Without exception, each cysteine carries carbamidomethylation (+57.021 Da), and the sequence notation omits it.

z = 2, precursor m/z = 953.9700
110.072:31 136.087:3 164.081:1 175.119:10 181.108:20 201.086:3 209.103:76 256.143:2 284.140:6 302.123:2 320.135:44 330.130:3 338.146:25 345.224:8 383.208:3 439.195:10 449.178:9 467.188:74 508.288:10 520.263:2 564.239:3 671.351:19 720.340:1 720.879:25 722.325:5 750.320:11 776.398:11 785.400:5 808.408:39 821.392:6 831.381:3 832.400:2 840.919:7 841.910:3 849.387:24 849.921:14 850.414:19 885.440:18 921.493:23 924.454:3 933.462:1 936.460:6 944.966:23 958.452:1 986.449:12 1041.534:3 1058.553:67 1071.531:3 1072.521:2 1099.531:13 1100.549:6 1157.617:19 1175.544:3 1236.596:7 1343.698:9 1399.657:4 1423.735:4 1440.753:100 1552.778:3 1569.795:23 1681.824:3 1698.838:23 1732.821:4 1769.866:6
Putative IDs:
1) HAEEPWVHLHYYGLR: 99%
Chemical formula: C90H123N25O22 | Precursor error: -1.1 ppm | Cleavages seen: 13 of 14 | Stretches of unproven order: G13-L14
Identified fragments:
175.119	y1 +R
345.224	y3 +GL
508.288	y4 +Y
671.351	y5 +Y
808.408	y6 +H
921.493	y7 +L
1058.553	y8 +H
1157.617	y9 +V
1343.698	y10 +W
1440.753	y11 +P
720.879	y11^2
1569.795	y12 +E
785.400	y12^2
1698.838	y13 +E
849.921	y13^2
1769.866	y14 +A
885.440	y14^2
209.103	b2 +HA
338.146	b3 +E
467.188	b4 +E
564.239	b5 +P
750.320	b6 +W
849.387	b7 +V
986.449	b8 +H
1099.531	b9 +L
1236.596	b10 +H
1399.657	b11 +Y
1732.821	b14 +YGL
1041.534	y8-NH3
1423.735	y11-NH3
1552.778	y12-NH3
776.398	y12-H2O^2
1681.824	y13-NH3
840.919	y13-H2O^2
320.135	b3-H2O
449.178	b4-H2O
831.381	b7-H2O
181.108	a2
439.195	a4
722.325	a6
821.392	a7
958.452	a8
1071.531	a9
944.966	parent-H2O^2
201.086	int(AE)
256.143	int(PW-CO)
284.140	int(PW)
330.130	int(AEE)
383.208	int(PWV)
520.263	int(PWVH)
110.072	immonium H

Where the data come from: The sample is from Homo sapiens. Peptides were produced with trypsin as the protease. The spectra were recorded with HCD fragmentation.